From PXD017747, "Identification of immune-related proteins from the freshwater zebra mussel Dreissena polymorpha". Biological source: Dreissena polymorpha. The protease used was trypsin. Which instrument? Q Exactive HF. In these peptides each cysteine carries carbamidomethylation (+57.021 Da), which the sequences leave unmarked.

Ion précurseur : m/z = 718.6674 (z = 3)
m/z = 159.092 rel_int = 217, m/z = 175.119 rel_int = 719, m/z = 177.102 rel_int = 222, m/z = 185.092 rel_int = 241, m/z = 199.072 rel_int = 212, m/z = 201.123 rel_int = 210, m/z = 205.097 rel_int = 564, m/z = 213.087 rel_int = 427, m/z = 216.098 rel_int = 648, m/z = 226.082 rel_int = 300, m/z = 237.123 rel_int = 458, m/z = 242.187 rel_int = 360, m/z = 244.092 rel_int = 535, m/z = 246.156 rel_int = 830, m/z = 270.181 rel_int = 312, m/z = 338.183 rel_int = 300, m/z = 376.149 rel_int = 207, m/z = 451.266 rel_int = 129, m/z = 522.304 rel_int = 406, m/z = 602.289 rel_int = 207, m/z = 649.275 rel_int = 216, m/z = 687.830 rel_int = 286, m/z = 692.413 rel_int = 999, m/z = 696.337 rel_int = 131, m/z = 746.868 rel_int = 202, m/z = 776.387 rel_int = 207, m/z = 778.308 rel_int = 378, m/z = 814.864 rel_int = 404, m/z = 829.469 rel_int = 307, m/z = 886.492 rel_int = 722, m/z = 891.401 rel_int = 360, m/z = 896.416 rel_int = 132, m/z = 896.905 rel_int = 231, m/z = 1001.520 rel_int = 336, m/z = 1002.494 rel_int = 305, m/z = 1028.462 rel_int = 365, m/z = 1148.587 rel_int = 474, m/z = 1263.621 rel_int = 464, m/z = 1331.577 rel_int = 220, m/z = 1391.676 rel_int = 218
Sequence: FGLDDNTQDFN[+0.9840]GHGIALYR (99%)
Modifications: deamidation on N11
Theoretical neutral mass: 2152.9814 Da
Cleavages seen: 13 of 18
Taxon: Dreissena polymorpha
Precursor neutral mass: 2152.980 Da
Fragment ions: 175.119 (y1); 338.183 (y2); 451.266 (y3); 522.304 (y4); 692.413 (y6); 829.469 (y7); 886.492 (y8); 1001.520 (y9); 1148.587 (y10); 1263.621 (y11); 1391.676 (y12); 696.337 (y12++); 746.868 (y13++); 205.097 (b2); 687.830 (y12-NH3++); 177.102 (a2); 216.098 (NT internal); 244.092 (QD internal)